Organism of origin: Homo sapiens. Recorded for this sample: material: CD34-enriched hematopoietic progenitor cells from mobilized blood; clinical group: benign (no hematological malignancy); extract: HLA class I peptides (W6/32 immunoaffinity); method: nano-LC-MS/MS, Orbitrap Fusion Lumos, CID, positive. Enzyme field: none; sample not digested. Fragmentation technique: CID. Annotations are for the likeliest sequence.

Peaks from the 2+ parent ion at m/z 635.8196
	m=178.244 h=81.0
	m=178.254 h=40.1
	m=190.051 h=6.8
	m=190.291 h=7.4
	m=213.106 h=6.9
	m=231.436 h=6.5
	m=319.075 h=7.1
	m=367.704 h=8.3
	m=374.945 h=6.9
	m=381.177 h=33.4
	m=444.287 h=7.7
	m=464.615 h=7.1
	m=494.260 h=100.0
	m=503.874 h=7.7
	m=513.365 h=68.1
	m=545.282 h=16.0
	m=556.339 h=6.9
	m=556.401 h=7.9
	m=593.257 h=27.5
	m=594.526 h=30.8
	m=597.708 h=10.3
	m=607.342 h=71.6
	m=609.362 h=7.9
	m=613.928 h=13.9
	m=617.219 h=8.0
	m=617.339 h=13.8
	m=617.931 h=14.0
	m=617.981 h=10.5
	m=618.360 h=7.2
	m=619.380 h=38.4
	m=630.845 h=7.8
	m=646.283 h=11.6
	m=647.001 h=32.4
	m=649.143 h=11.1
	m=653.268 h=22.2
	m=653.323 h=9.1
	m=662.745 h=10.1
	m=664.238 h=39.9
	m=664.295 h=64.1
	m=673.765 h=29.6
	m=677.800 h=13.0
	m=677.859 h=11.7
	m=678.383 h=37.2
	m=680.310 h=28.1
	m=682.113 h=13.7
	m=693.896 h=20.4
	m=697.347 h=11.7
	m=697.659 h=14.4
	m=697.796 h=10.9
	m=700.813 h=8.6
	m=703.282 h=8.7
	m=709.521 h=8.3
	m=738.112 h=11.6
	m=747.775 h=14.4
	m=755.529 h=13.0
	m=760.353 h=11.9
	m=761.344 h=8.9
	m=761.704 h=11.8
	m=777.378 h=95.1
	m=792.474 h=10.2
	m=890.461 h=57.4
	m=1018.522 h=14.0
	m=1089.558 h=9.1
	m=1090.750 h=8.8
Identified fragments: 381.177 [y3], 494.260 [y4], 607.342 [y5], 678.383 [y6], 593.257 [b5], 664.295 [b6], 777.378 [b7], 890.461 [b8], 1018.522 [b9], 1089.558 [b10], 646.283 [b6-H2O], 760.353 [b7-NH3]
Call: NSDYLALLQAY
How sure: 0.99
Modified residues: none
Error: +0.4 ppm
Matched intensity: 39%
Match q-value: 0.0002
Protein: Putative ATP-dependent RNA helicase DHX57 (DHX57, Q6P158)
Precursor neutral mass: 1269.625 Da